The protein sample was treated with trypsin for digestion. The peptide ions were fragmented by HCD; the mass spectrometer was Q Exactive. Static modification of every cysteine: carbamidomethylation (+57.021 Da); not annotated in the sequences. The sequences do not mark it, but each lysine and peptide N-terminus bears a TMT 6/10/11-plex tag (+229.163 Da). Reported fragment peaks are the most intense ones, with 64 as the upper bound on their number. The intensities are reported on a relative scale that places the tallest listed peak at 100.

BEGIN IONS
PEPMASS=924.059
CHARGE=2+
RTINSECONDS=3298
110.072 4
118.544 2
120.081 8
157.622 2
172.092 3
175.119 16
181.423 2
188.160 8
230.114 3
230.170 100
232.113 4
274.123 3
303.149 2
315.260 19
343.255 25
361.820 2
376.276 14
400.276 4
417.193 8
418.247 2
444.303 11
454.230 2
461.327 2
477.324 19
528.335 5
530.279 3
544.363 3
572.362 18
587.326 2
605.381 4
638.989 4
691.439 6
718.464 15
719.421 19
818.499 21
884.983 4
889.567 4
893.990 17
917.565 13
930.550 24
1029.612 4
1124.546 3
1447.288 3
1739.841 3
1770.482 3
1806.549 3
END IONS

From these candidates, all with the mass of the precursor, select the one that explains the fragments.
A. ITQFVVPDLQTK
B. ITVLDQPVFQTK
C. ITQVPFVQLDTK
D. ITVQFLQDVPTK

Answer: A (ITQFVVPDLQTK).

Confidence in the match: very strong
Assignments: 120.081 = immonium F | 230.114 = internal TQ | 230.170 = cleaved tag | 315.260 = a1+ | 343.255 = b1+ | 376.276 = y1+ | 444.303 = b2+ | 454.230 = internal PDLQ | 477.324 = y2+ | 544.363 = a3+ | 572.362 = b3+ | 605.381 = y3+ | 691.439 = a4+ | 718.464 = y4+ | 719.421 = b4+ | 818.499 = b5+ | 889.567 = a6+ | 917.565 = b6+ | 930.550 = y6+ | 1029.612 = y7+